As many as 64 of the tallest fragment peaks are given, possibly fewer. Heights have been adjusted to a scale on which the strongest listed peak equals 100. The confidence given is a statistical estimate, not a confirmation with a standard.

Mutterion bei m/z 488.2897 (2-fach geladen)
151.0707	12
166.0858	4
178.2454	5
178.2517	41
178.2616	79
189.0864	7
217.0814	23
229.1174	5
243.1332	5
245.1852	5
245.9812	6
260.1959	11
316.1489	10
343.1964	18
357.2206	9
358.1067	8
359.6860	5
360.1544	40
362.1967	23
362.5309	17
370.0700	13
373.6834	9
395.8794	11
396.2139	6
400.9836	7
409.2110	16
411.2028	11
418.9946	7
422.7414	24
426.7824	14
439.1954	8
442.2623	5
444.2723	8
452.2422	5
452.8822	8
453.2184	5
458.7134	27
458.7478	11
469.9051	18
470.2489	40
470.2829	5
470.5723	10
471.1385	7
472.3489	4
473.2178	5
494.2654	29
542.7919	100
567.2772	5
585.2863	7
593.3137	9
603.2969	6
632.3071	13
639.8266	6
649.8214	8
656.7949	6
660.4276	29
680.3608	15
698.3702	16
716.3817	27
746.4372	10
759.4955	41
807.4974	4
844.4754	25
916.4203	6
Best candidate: SEVSTVLKL
Conf.: 0.99
Elemental formula: C43H78N10O15
Precursor mass error: +0.0 ppm
Share of listed intensity explained: 24%
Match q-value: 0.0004
Precursor neutral mass: 974.565 Da
Residues the ladder does not order: S1-E2, S4-T5
Assigned peaks:
151.0707	12 unassigned
166.0858	4 unassigned
178.2454	5 unassigned
178.2517	41 unassigned
178.2616	79 unassigned
189.0864	7 a2
217.0814	23 b2
229.1174	5 unassigned
243.1332	5 unassigned
245.1852	5 unassigned
245.9812	6 unassigned
260.1959	11 y2
316.1489	10 b3
343.1964	18 unassigned
357.2206	9 unassigned
358.1067	8 unassigned
359.6860	5 unassigned
360.1544	40 unassigned
362.1967	23 unassigned
362.5309	17 unassigned
370.0700	13 unassigned
373.6834	9 unassigned
395.8794	11 unassigned
396.2139	6 unassigned
400.9836	7 unassigned
409.2110	16 unassigned
411.2028	11 unassigned
418.9946	7 unassigned
422.7414	24 b8++
426.7824	14 unassigned
439.1954	8 unassigned
442.2623	5 unassigned
444.2723	8 unassigned
452.2422	5 unassigned
452.8822	8 unassigned
453.2184	5 unassigned
458.7134	27 unassigned
458.7478	11 unassigned
469.9051	18 unassigned
470.2489	40 unassigned
470.2829	5 unassigned
470.5723	10 unassigned
471.1385	7 unassigned
472.3489	4 y4
473.2178	5 unassigned
494.2654	29 unassigned
542.7919	100 unassigned
567.2772	5 unassigned
585.2863	7 b6-H2O
593.3137	9 unassigned
603.2969	6 b6
632.3071	13 unassigned
639.8266	6 unassigned
649.8214	8 unassigned
656.7949	6 unassigned
660.4276	29 y6
680.3608	15 unassigned
698.3702	16 b7-H2O
716.3817	27 b7
746.4372	10 unassigned
759.4955	41 y7
807.4974	4 unassigned
844.4754	25 b8
916.4203	6 unassigned

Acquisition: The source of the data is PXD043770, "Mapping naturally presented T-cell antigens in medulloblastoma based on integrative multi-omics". Sample organism: Homo sapiens. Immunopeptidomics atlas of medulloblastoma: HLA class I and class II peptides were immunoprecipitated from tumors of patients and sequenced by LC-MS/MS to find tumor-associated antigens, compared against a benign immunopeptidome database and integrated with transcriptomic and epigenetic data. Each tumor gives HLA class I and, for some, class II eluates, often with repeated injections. The experiment did not involve protease digestion of the sample. Note that the data were acquired on Orbitrap Fusion Lumos with CID fragmentation.